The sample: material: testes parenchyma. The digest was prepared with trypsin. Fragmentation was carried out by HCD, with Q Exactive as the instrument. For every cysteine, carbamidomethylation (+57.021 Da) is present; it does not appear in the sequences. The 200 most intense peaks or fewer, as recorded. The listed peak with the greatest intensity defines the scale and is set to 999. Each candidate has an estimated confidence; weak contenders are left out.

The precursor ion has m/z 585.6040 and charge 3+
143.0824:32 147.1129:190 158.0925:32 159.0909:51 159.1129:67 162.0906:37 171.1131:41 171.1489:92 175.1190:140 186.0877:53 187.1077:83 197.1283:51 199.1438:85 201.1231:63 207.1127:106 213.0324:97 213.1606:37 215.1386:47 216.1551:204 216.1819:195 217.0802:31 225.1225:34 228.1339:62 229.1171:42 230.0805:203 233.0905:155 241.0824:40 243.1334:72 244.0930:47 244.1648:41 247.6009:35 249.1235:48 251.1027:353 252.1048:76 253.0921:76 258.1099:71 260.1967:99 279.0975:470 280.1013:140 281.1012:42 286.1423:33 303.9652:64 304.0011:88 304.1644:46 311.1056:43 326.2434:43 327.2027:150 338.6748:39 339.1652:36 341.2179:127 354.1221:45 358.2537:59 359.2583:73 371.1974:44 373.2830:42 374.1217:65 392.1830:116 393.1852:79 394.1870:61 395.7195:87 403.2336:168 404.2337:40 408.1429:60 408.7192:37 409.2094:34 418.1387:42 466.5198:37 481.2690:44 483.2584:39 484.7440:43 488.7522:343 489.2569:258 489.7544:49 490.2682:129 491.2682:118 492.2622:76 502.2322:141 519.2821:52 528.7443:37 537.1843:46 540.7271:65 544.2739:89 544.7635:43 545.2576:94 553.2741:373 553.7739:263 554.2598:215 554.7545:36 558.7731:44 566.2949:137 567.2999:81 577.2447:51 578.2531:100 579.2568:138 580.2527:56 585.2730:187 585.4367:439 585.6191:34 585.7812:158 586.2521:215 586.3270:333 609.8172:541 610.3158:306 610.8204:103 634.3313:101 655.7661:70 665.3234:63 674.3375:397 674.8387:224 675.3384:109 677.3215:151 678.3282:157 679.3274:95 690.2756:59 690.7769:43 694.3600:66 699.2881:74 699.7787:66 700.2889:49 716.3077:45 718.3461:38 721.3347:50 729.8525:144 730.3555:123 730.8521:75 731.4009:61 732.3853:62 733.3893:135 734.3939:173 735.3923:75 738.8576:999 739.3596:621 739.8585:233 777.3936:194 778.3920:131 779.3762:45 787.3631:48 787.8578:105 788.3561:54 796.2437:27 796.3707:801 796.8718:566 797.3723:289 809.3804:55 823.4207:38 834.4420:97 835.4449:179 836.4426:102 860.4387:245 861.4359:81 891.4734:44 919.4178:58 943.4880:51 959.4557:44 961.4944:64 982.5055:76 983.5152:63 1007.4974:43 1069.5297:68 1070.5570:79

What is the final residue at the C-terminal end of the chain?
Residue: arginine (R).

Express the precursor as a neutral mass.
Evaluating 3 × (m/z − 1.00728) gives 1753.790 Da.

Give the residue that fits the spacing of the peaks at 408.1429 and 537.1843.
The gap is 129.0414, which matches glutamate (E), residue mass 129.0426.

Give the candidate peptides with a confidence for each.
{"YDEELEGERPQSFR": 0.99}

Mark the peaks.
175.12 = y1, 634.33 = y5, 395.72 = y6^2, 488.75 = y8^2, 553.27 = y9^2, 609.82 = y10^2, 674.34 = y11^2, 738.86 = y12^2, 796.37 = y13^2, 279.10 = b2, 408.14 = b3, 537.18 = b4, 158.09 = y1-NH3, 544.27 = y9-H2O^2, 544.76 = y9-NH3^2, 729.85 = y12-H2O^2, 787.36 = y13-H2O^2, 787.86 = y13-NH3^2, 251.10 = a2, 215.14 = internal EL-CO, 225.12 = internal EL-H2O, 243.13 = internal EL, 374.12 = internal DEE, 252.10 = a2+i, 280.10 = b2+i, 489.26 = y8^2+i, 489.75 = y8^2+2i, 553.77 = y9^2+i, 610.32 = y10^2+i, 610.82 = y10^2+2i, 674.84 = y11^2+i, 675.34 = y11^2+2i, 730.36 = y12-H2O^2+i, 730.85 = y12-H2O^2+2i, 739.36 = y12^2+i, 739.86 = y12^2+2i, 788.36 = y13-NH3^2+i, 796.87 = y13^2+i, 797.37 = y13^2+2i

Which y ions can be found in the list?
y1, y5, y6, y8, y9, y10, y11, y12 and y13.